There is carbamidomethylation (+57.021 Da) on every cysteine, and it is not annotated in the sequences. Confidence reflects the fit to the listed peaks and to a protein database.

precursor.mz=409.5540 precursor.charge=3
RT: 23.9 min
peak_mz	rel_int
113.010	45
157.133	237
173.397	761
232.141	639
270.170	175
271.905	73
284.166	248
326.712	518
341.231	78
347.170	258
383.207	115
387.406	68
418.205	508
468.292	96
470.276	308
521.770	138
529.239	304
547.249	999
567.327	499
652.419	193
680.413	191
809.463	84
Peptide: AIREPIEAN(+0.98)GR
ID confidence: near certain
Modifications: deamidation on N9 | Calculated mass: 1225.6415 Da | Precursor mass error: -1.1 ppm | Share of listed intensity explained: 73% | Cleavages seen: 8 of 10 | Precursor neutral mass: 1225.640 Da | Order not shown by the fragments: A1-I2, G10-R11
Marked peaks:
| m/z | ion |
|---|---|
| 157.133 | a2 |
| 232.141 | y2 |
| 284.166 | b5++ |
| 341.231 | b3 |
| 347.170 | y3 |
| 383.207 | internal-REP |
| 418.205 | y4 |
| 470.276 | b4 |
| 521.770 | y9++ |
| 529.239 | y5-H2O |
| 547.249 | y5 |
| 567.327 | b5 |
| 652.419 | a6 |
| 680.413 | b6 |
| 809.463 | b7 |

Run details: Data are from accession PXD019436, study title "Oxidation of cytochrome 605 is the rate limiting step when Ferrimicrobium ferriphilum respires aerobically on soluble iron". This sample is of Ferrimicrobium acidiphilum DSM 19497 origin. Cells lysed in 1% SDS with sonication, reduced with TCEP, alkylated with iodoacetamide, chloroform-methanol precipitated, trypsin digested, SepPak cleaned, basic reverse phase fractionated into 12 fractions; nano C18 LC on Orbitrap Fusion, DDA HCD. Protease: trypsin. Instrument: Orbitrap Fusion (fragmentation by HCD).